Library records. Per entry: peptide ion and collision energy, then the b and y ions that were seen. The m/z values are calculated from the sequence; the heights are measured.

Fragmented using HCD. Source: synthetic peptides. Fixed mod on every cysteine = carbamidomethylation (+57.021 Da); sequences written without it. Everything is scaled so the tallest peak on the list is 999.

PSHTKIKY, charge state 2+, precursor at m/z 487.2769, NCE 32
182.081 , 999 [y1]
185.092 , 210 [b2]
310.176 , 490 [y2]
322.151 , 130 [b3]
395.235 , 519 [y6^2]
396.740 , 410 [b7^2]
423.199 , 150 [b4]
423.260 , 110 [y3]
438.751 , 430 [y7^2]
551.294 , 140 [b5]
652.403 , 350 [y5]
664.378 , 250 [b6]
789.462 , 280 [y6]
876.494 , 280 [y7]

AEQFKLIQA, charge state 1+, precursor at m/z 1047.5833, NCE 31
201.087 , 80 [b2]
329.146 , 679 [b3]
476.214 , 350 [b4]
572.377 , 130 [y5]
604.309 , 180 [b5]
717.393 , 999 [b6]
719.445 , 50 [y6]
830.477 , 500 [b7]
847.504 , 90 [y7]
958.536 , 110 [b8]

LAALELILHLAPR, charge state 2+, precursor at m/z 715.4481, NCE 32
175.119 , 80 [y1]
185.128 , 589 [b2]
256.166 , 839 [b3]
272.172 , 360 [y2]
343.209 , 440 [y3]
353.722 , 20 [y6^2]
369.250 , 130 [b4]
410.264 , 40 [y7^2]
456.293 , 330 [y4]
466.806 , 110 [y8^2]
498.292 , 360 [b5]
531.327 , 130 [y9^2]
587.869 , 230 [y10^2]
593.352 , 879 [y5]
611.376 , 370 [b6]
623.388 , 310 [y11^2]
658.906 , 180 [y12^2]
706.436 , 999 [y6]
724.460 , 170 [b7]
819.520 , 779 [y7]
837.544 , 50 [b8]
932.604 , 669 [y8]
974.603 , 150 [b9]
1061.647 , 739 [y9]
1087.687 , 90 [b10]
1158.724 , 90 [b11]
1174.731 , 220 [y10]
1245.768 , 160 [y11]
1316.805 , 30 [y12]

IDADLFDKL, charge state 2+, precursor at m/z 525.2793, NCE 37
132.102 , 140 [y1]
229.118 , 999 [b2]
260.197 , 689 [y2]
300.155 , 390 [b3]
375.224 , 440 [y3]
415.182 , 500 [b4]
522.292 , 420 [y4]
635.376 , 250 [y5]
750.403 , 120 [y6]
821.440 , 230 [y7]
918.457 , 80 [b8]
936.467 , 410 [y8]

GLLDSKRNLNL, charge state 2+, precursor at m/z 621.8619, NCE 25
132.102 , 15 [y1]
171.113 , 279 [b2]
246.145 , 176 [y2]
284.197 , 191 [b3]
359.229 , 29 [y3]
399.224 , 147 [b4]
422.754 , 309 [y7^2]
442.751 , 29 [b8^2]
473.272 , 15 [y4]
480.267 , 338 [y8^2]
486.256 , 59 [b5]
499.293 , 323 [b9^2]
536.809 , 999 [y9^2]
556.315 , 676 [b10^2]
593.351 , 176 [y10^2]
614.351 , 44 [b6]
629.373 , 206 [y5]
757.468 , 103 [y6]
770.452 , 59 [b7]
844.500 , 294 [y7]
884.495 , 44 [b8]
959.527 , 426 [y8]
997.579 , 147 [b9]
1072.611 , 162 [y9]

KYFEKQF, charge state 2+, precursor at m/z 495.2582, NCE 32
166.086 , 684 [y1]
292.166 , 263 [b2]
294.145 , 526 [y2]
348.689 , 210 [b5^2]
412.719 , 210 [b6^2]
422.240 , 999 [y3]
439.234 , 210 [b3]
551.282 , 473 [y4]
568.277 , 789 [b4]
698.351 , 842 [y5]
824.430 , 105 [b6]
861.414 , 631 [y6]

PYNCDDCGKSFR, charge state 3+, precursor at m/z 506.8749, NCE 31
175.119 , 230 [y1]
261.123 , 200 [b2]
269.161 , 20 [y4^2]
297.672 , 80 [y5^2]
322.187 , 120 [y2]
375.166 , 100 [b3]
377.687 , 440 [y6^2]
409.219 , 629 [y3]
435.200 , 230 [y7^2]
492.714 , 120 [y8^2]
535.197 , 40 [b4]
537.314 , 100 [y4]
572.729 , 509 [y9^2]
594.336 , 310 [y5]
629.751 , 999 [y10^2]
650.224 , 80 [b5]
711.282 , 759 [y11^2]
754.366 , 200 [y6]
765.251 , 100 [b6]
869.393 , 130 [y7]
984.420 , 220 [y8]
1144.451 , 110 [y9]

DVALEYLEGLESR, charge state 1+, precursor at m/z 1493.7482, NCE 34
175.119 , 330 [y1]
215.103 , 50 [b2]
262.151 , 699 [y2]
286.140 , 220 [b3]
391.194 , 60 [y3]
399.224 , 150 [b4]
504.278 , 30 [y4]
528.266 , 300 [b5]
561.299 , 999 [y5]
690.342 , 80 [y6]
691.330 , 270 [b6]
803.426 , 70 [y7]
804.414 , 130 [b7]
933.456 , 60 [b8]
966.489 , 470 [y8]
990.478 , 90 [b9]
1095.532 , 30 [y9]
1208.616 , 30 [y10]
1279.653 , 40 [y11]
1378.721 , 559 [y12]

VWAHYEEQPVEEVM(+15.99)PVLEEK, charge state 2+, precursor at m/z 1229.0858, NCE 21
276.155 , 97 [y2]
405.198 , 258 [y3]
494.251 , 226 [b4]
518.282 , 161 [y4]
657.314 , 322 [b5]
714.403 , 451 [y6]
786.357 , 129 [b6]
861.439 , 161 [y7]
915.400 , 387 [b7]
1026.990 , 97 [b17^2]
1043.458 , 999 [b8]
1050.993 , 387 [y17^2]
1086.512 , 258 [y18^2]
1089.550 , 161 [y9]
1156.033 , 226 [b19^2]
1218.592 , 161 [y10]
1239.579 , 97 [b10]
1368.622 , 97 [b11]
1414.713 , 741 [y12]
1542.772 , 129 [y13]
1596.733 , 193 [b13]
1671.815 , 161 [y14]
1743.768 , 419 [b14]
1800.857 , 161 [y15]